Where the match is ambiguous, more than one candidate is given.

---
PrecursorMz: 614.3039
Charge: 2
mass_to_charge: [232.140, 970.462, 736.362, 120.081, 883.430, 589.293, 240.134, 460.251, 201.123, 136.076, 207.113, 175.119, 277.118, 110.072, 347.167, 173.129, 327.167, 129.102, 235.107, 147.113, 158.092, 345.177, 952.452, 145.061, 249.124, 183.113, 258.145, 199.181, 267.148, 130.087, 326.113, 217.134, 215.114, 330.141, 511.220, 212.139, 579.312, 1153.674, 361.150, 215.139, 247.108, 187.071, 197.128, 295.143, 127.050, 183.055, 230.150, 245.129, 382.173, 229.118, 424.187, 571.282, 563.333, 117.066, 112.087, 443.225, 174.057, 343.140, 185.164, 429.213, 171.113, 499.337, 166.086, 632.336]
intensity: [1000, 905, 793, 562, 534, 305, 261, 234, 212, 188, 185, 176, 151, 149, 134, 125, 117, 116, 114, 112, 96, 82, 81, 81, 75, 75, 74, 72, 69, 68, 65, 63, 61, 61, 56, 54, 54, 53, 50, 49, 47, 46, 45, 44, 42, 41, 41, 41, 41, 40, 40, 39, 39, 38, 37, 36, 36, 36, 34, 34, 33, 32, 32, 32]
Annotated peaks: y(1)+ +R = 175.119; y(2)+ +G = 232.140; y(3)+ +D = 347.167; y(4)+ +I = 460.251; y(5)+ +E = 589.293; y(6)+ +F = 736.362; y(7)+ +F = 883.430; y(8)+ +S = 970.462; b(2)+ +GS = 145.061; b(3)+ +I = 258.145; b(4)+ +S = 345.177; y(1)-NH3+ = 158.092; y(2)-NH3+ = 215.114; y(3)-NH3+ = 330.141; y(4)-NH3+ = 443.225; y(5)-H2O+ = 571.282; y(8)-H2O+ = 952.452; b(2)-H2O+ = 127.050; b(3)-H2O+ = 240.134; b(4)-H2O+ = 327.167; a(2)+ = 117.066; a(3)+ = 230.150; int SI-CO = 173.129; int SI-H2O = 183.113; int SI = 201.123; int SF-CO = 207.113; int ID = 229.118; int SF = 235.107; int FE-CO = 249.124; int FF-CO = 267.148; int FE = 277.118; int FF = 295.143; int SFF = 382.173; int FFE = 424.187; int SFFE = 511.220; imm. R-NH3 = 112.087; imm. F = 120.081
Sequences that fit:
- GSISFFEIDGR [secure]
Modified residues: none
Elemental formula: C55H82N14O18
Calculated mass: 1226.5932 Da
Cleavages seen: 9 of 10
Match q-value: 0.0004
Residues the ladder does not order: G1-S2

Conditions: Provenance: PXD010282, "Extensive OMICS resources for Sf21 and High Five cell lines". Species in the dataset: Spodoptera frugiperda and Trichoplusia ni. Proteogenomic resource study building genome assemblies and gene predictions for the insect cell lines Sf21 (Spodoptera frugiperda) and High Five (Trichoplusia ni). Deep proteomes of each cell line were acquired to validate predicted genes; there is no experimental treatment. Conditions of this sample: strain: Sf21; material: cells; extract: tryptic peptides, high pH reversed-phase prefractionated; method: MaxQuant Andromeda peak list, HCD FTMS. Proteins were digested with trypsin. Charge deconvolution was applied to those fragments whose charge was readable.